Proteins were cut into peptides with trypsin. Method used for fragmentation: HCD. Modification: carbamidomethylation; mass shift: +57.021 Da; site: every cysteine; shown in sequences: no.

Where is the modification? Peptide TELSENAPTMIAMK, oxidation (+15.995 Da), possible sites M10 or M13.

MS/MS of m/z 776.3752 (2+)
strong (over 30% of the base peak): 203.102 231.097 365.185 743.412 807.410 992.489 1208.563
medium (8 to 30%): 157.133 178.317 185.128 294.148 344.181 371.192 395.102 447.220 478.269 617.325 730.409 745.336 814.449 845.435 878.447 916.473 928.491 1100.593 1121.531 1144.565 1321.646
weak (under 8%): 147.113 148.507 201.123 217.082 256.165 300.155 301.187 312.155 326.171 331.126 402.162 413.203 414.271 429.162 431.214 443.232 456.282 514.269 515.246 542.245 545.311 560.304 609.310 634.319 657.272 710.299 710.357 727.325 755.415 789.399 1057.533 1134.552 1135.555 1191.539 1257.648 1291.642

M13 bears the modification, and the peptide is TELSENAPTMIAM(+15.99)K. Supporting ion data: y2 at 294.148, y3 at 365.185 and y4 at 478.269. Fit: M13, not M10.

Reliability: 0.99
Fragment matches:
- y7, 807.410
- b2, 231.097
- y11, 1208.563
- y7-CH4SO, 743.412
- y3, 365.185
- a2, 203.102
- y9, 992.489
- y8, 878.447
- y11-CH4SO, 1144.565
- int(IA-CO), 157.133
- y10, 1121.531
- int(IA), 185.128
- b3, 344.181
- y9-CH4SO, 928.491
- y4, 478.269
- y8-CH4SO, 814.449
- b7, 745.336
- y12, 1321.646
- y2, 294.148
- y12-CH4SO, 1257.648
- int(LS), 201.123
- y10-CH4SO, 1057.533
- y5, 609.310
- b4-H2O, 413.203
- b4, 431.214
- b5-H2O, 542.245
- y3-CH4SO, 301.187
- y1, 147.113
- int(SENA), 402.162
- int(PTMIA), 514.269
- int(SEN), 331.126
- b7-H2O, 727.325
- y4-CH4SO, 414.271
- y6, 710.357
- int(PTMI), 443.232
- y11-NH3, 1191.539
- y7-H2O, 789.399
- int(SE), 217.082
- b6-NH3, 657.272
- b3-H2O, 326.171
- y5-CH4SO, 545.311